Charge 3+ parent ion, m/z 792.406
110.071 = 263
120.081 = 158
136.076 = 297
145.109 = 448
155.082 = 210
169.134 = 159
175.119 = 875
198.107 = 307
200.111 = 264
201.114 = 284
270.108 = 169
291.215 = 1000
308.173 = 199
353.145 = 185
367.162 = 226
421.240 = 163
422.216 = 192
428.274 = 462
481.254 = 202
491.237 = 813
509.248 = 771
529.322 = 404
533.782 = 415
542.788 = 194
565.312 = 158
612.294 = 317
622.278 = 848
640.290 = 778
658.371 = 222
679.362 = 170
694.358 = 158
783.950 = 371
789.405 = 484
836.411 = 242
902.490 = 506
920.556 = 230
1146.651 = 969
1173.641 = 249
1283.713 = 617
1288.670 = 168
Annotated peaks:
m/z 291.215: y1
m/z 428.274: y2
m/z 529.322: y3
m/z 658.371: y4
m/z 789.405: y5
m/z 902.490: y6
m/z 1173.641: y9
m/z 1288.670: y10
m/z 308.173: b1
m/z 422.216: b2
m/z 509.248: b3
m/z 640.290: b4
m/z 836.411: b6
m/z 491.237: b3-H2O
m/z 622.278: b4-H2O
m/z 481.254: a3
m/z 612.294: a4
m/z 155.082: internal PG
m/z 270.108: internal GPN(deam)
m/z 367.162: internal PGPN(deam)
m/z 110.071: imm H
m/z 136.076: imm Y
m/z 145.109: intact tag
First choice: (itraq4)-YNSMPVPGPN(deam)GTILMETHK(itraq4)
Confidence: 0.95
Monoisotopic mass: 2374.1905 Da | Matched intensity: 63% | Cleavages seen: 13 of 18 | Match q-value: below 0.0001 | From protein: High affinity copper uptake protein 1 (Slc31a1, Q8K211) | Location: 109-127 | Measured neutral mass: 2374.196 Da

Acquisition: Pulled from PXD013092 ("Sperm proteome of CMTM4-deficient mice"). Sample origin: Mus musculus. Sample conditions: material: sperm; itraq mix: Cmtm4 knockout and wild type. Enzymatic digestion was performed using trypsin. Data acquired on Q Exactive.